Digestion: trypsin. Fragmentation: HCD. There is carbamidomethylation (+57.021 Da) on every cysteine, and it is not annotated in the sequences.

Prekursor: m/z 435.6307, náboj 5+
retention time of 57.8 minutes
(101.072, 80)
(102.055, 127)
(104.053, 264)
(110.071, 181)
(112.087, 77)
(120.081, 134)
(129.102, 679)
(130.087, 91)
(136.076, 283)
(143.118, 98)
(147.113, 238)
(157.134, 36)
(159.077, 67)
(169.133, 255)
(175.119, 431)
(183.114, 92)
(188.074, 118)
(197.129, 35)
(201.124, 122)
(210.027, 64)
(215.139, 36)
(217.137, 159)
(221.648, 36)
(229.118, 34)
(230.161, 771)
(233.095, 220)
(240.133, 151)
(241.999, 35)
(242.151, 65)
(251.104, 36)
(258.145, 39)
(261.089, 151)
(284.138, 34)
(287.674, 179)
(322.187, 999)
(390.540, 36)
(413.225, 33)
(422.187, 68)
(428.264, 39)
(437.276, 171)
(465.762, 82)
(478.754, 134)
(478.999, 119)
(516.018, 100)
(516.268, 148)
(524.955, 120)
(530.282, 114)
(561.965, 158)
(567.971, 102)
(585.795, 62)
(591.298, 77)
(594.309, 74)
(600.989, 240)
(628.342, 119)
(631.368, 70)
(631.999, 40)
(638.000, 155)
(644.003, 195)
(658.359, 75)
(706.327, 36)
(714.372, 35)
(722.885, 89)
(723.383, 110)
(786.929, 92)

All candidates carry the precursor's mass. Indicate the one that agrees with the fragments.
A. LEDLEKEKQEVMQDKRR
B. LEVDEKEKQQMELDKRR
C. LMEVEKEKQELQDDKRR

C fits best. The b and y ion matches total 3 for A, 5 for B and 13 for C.

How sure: high, 99%
Identified fragments:
  101.07 imm Q
  102.06 imm E
  104.05 imm M
  112.09 imm R-NH3
  175.12 y1
  217.14 a2
  221.65 y3-NH3++
  230.16 y3++
  287.67 y4++
  465.76 y7++
  524.96 y12+++
  530.28 y8++
  567.97 y13+++
  585.80 y9-NH3++
  594.31 y9++
  600.99 y14+++
  644.00 y15+++
  658.36 y10++
  714.37 y11-NH3++
  722.89 y11++
  723.38 y11++ isotope
  786.93 y12++